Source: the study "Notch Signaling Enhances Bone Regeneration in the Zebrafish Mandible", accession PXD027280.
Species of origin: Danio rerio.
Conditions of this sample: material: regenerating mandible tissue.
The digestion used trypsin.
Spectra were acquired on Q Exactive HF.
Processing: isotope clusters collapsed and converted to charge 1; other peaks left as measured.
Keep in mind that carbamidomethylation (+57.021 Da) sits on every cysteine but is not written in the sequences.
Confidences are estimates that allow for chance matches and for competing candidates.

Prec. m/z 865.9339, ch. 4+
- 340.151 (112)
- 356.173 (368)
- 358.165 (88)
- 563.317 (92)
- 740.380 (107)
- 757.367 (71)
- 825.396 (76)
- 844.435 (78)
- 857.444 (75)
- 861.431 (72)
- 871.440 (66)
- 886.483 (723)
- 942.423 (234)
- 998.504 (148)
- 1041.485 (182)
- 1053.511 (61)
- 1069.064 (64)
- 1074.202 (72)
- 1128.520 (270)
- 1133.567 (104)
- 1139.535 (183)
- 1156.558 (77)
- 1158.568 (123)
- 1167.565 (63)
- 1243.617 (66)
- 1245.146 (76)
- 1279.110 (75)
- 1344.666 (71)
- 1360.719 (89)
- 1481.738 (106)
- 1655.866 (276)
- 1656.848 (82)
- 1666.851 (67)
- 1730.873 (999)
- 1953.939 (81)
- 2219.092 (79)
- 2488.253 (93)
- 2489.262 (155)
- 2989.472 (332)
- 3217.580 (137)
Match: ELDLSYNHPGQSGVQLLQHTLEDPHYTLQK, probability 60%
Observed mass: 3459.706 Da
Assignments:
886.483	y7
2489.262	y22
340.151	b3-18
1481.738	y12
358.165	b3
1245.146	y22^2
1279.110	b23-18^2
861.431	prec-18^4
1344.666	y11
1243.617	y10